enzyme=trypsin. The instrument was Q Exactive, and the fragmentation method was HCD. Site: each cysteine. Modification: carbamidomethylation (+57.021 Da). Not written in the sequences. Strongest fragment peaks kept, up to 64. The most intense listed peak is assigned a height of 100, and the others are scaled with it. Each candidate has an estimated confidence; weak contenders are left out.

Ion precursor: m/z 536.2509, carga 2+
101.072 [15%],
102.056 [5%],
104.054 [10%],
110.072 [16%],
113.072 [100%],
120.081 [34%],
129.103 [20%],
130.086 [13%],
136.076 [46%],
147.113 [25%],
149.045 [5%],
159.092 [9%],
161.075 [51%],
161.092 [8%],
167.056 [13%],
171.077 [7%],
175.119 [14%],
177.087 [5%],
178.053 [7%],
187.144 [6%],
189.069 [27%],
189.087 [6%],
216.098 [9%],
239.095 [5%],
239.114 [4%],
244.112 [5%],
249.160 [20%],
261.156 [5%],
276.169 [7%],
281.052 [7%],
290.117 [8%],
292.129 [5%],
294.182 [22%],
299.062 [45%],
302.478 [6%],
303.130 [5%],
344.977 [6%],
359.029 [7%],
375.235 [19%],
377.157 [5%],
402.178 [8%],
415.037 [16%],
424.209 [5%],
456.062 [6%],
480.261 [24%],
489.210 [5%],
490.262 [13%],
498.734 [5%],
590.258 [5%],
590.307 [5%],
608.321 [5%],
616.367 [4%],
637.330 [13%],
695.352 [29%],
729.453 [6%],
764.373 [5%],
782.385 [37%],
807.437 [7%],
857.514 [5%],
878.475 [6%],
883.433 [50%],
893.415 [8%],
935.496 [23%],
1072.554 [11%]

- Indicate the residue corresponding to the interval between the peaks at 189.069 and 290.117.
  That is a gap of 101.048, so it matches threonine (T) (residue mass 101.048).

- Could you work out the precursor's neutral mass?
  Take the m/z, subtract 1.00728, multiply what remains by 2, and you get 1070.487 Da.

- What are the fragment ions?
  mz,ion
161.075,a2
883.433,y7
782.385,y6
120.081,imm F
695.352,y5
189.069,b2
147.113,y1
480.261,y3
294.182,y2
129.103,y1-H2O
101.072,imm Q
130.086,y1-NH3
104.054,imm M
159.092,imm W
402.178,internal SQW
290.117,b3
489.210,internal SSQW
608.321,y4
303.130,internal SSQ
590.307,y4-H2O
764.373,y6-H2O
498.734,y8-H2O 2+

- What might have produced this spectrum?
  GMTSSQWFK 99%
Probably co-isolated: LYQQHGAGLFDVTR, charge 3, m/z 535.61; its peaks: y1 175.119, y2 276.169, y3 375.235, y4 490.262, y5 637.330, y7 807.437, y8 878.475, y9 935.496, y10 1072.554